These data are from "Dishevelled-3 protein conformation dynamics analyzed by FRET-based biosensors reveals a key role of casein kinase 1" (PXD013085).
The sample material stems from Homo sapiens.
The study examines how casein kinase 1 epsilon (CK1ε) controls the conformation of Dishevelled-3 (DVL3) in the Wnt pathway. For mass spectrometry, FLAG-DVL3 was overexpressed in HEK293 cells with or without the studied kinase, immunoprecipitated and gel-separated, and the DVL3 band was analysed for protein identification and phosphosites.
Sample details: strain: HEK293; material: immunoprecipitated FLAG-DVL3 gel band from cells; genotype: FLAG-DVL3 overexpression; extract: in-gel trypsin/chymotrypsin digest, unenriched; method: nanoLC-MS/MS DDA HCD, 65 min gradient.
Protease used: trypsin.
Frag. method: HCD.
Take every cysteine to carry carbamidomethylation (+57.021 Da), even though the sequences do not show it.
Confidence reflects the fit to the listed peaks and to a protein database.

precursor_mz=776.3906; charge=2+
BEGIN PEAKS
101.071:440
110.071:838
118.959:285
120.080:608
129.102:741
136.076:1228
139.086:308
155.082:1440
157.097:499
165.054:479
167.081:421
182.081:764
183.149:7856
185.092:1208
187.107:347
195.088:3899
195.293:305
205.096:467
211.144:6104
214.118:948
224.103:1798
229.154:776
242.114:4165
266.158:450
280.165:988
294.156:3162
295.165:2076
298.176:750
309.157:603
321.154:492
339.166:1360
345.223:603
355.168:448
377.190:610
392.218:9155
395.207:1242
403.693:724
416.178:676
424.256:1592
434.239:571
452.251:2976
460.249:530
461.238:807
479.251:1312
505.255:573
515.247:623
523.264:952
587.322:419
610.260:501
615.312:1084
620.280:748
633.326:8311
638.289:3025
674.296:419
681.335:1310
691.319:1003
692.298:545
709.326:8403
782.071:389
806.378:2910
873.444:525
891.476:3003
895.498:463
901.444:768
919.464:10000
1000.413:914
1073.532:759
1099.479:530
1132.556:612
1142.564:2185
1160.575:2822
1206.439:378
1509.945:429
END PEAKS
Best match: GHVTQDAPIPGSPLY
Confidence: near certain, 99%
Modified residues: none
Calculated mass: 1550.7729 Da
Error: -4.0 ppm
Matched intensity: 84%
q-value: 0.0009
Protein: 116 kDa U5 small nuclear ribonucleoprotein component (EFTUD2, Q15029)
Position in protein: 855-869
Precursor neutral mass: 1550.767 Da
Peptide ends: one end was not made by the enzyme
Residues whose order the peaks leave open: G1-H2, P10-G11
Fragment annotation: {"imm Q": 101.07, "imm H": 110.07, "imm Y": 136.08, "int. PG": 155.08, "int. SP-CO": 157.10, "int. SP-H2O": 167.08, "y1": 182.08, "int. PI-CO": 183.15, "int. SP": 185.09, "b2": 195.09, "int. PI": 211.14, "int. PGS-H2O": 224.10, "int. PGS": 242.11, "a3": 266.16, "int. SPL-H2O": 280.17, "b3": 294.16, "y2": 295.17, "int. SPL": 298.18, "int. PGSP": 339.17, "b7++": 355.17, "b4-H2O": 377.19, "y3": 392.22, "b4": 395.21, "b8++": 403.69, "int. TQDA": 416.18, "int. PIPGS": 452.25, "y4-H2O": 461.24, "y4": 479.25, "b5-H2O": 505.26, "b5": 523.26, "y6-H2O": 615.31, "b6-H2O": 620.28, "y6": 633.33, "b6": 638.29, "a7": 681.34, "b7-H2O": 691.32, "b7-NH3": 692.30, "b7": 709.33, "b8": 806.38, "b9-H2O": 901.44, "b9": 919.46, "b11": 1073.53, "b12-H2O": 1142.56, "b12": 1160.58}